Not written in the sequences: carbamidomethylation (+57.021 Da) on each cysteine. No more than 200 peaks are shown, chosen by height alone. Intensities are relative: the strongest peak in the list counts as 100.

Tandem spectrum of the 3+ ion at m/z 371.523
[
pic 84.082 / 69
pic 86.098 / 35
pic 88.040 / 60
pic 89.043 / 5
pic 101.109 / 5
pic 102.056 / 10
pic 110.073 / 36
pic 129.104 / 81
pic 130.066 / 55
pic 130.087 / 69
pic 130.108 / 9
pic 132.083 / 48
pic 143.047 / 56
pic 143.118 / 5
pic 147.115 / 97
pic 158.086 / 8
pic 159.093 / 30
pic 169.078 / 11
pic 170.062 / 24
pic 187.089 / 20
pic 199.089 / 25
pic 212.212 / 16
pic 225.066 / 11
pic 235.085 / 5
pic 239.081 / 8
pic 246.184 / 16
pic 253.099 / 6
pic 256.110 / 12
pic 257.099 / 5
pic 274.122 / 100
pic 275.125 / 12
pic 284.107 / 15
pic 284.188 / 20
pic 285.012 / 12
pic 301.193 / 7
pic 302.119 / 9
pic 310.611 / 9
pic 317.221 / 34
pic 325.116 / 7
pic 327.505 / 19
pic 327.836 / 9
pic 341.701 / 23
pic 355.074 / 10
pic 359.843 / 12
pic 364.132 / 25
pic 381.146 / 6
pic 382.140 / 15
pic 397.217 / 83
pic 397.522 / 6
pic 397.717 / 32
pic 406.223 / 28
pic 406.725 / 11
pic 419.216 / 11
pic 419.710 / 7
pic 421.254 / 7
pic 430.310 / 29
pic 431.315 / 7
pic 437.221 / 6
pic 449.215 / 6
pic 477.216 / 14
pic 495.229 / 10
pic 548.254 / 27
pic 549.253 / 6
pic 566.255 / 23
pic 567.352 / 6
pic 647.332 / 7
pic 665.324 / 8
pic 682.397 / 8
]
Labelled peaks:
mz,ion
147.12,y1 +K
246.18,y2 +V
317.22,y3 +A
430.31,y4 +L
284.19,y5^2+ +H
682.40,y6 +D
341.70,y6^2+
406.22,y7^2+ +E
302.12,b2 +DW
129.10,y1-H2O
130.09,y1-NH3
397.22,y7-H2O^2+
284.11,b2-H2O
88.04,a1
274.12,a2
364.13,internal-EDH-H2O
382.14,internal-EDH
437.22,internal-DHLA
495.23,internal-EDHL
84.08,imm(K-NH3)
86.10,imm(L/I)
101.11,imm(K)
102.06,imm(E)
110.07,imm(H)
159.09,imm(W)
89.04,a1 iso1
130.11,y1-H2O iso1
275.13,a2 iso1
397.72,y7-H2O^2+ iso1
406.73,y7^2+ iso1
431.32,y4 iso1
Candidates, best first: {"DWEDHLAVK": 0.99}
Mods: none | Monoisotopic mass: 1111.5298 Da | Backbone bonds with an ion: 7 of 8 | Specificity: one end was not made by the enzyme | Order not shown by the fragments: D1-W2

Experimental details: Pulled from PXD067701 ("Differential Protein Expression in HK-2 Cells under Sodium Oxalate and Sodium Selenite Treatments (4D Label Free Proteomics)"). Source organism: Homo sapiens. Sample conditions: strain: HK-2; material: cells; treatment: sodium oxalate. The proteins had been digested by trypsin. MS/MS on Q Exactive, fragmentation by HCD.